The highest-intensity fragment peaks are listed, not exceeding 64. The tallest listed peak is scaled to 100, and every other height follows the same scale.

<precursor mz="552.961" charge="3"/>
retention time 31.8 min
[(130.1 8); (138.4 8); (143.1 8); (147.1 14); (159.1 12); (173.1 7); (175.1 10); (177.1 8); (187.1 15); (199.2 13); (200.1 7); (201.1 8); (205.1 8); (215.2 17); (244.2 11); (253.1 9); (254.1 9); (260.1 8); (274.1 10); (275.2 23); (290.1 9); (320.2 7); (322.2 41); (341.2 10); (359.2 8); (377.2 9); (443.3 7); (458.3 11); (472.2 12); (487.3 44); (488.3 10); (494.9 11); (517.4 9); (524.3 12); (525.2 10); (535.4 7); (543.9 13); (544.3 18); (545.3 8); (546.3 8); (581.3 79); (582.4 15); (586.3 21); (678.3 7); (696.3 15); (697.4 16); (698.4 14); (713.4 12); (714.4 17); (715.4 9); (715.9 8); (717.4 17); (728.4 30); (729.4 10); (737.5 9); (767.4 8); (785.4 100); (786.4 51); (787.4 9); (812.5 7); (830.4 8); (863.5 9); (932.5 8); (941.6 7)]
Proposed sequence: VSVGDVC[+57.0215]LIQVPDQK
Assignment confidence: confident, 99%
PTMs: carbamidomethylation on C7 | Molecular formula: C71H121N19O24S | Theoretical neutral mass: 1655.8553 Da | Explained intensity: 29% | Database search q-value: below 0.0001 | Protein match: Small ribosomal subunit protein eS4 (rps4e, A9A5I3) | Protein's organism: Nitrosopumilus maritimus | Measured neutral mass: 1655.861 Da | Stretches of unproven order: V1-S2, V3-D5, V6-C7, P12-D13
Interpreted peaks:
m/z 130.1: y1-17
m/z 147.1: y1
m/z 159.1: a2
m/z 187.1: b2
m/z 244.2: y4^2
m/z 275.2: y2
m/z 359.2: b7^2
m/z 458.3: b5
m/z 472.2: b9^2
m/z 487.3: y4
m/z 488.3: y4+i
m/z 586.3: y5
m/z 696.3: y6-18
m/z 697.4: y6-17
m/z 714.4: y6
m/z 715.4: y6+i
m/z 717.4: b7
m/z 812.5: b8-18
m/z 830.4: b8

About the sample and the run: In terms of species, the sample is from Nitrosopumilus maritimus SCM1. Experimental condition: strain: SCM1; material: whole cells; medium: trace metal clean medium with 1 mM ammonia. The digest was prepared with trypsin. Spectra from Orbitrap Fusion. Fragment masses are of low resolution, good to about 0.5 m/z.